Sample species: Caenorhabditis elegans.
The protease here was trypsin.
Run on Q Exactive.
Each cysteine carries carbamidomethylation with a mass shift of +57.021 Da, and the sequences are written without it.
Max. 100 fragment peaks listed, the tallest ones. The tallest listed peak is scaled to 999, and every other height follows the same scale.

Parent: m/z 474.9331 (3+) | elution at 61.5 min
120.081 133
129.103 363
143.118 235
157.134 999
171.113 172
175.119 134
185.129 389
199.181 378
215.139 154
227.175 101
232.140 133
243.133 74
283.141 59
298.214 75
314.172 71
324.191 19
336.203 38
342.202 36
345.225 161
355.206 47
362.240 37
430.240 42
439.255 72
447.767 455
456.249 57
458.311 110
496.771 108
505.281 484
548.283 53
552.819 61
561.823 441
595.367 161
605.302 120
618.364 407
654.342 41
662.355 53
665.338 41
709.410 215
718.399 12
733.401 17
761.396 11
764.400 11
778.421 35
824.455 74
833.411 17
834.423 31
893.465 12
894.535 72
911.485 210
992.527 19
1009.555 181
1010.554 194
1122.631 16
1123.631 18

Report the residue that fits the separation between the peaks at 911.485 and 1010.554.
Taking the difference yields 99.069, in agreement with valine (V), residue mass 99.068.

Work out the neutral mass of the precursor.
1421.777 Da = 3 × (m/z − 1.00728).

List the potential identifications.
1) VAEIVSGLEYSKK	99%

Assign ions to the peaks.
129.103: y1-H2O | 143.118: a2 | 171.113: b2 | 362.240: y3 | 456.249: y8^2 | 496.771: y9-H2O^2 | 654.342: y5 | 662.355: y12^2 | 824.455: y7 | 893.465: y8-H2O | 911.485: y8 | 992.527: y9-H2O | 1010.554: y9 | 1123.631: y10
Likely interfering peptide: AIIIDGKNHLLGR [z=3] - 175.119: y1 | 185.129: b2 | 232.140: y2 | 298.214: b3 | 345.225: y3 | 458.311: y4 | 595.367: y5 | 709.410: y6 | 1009.555: y9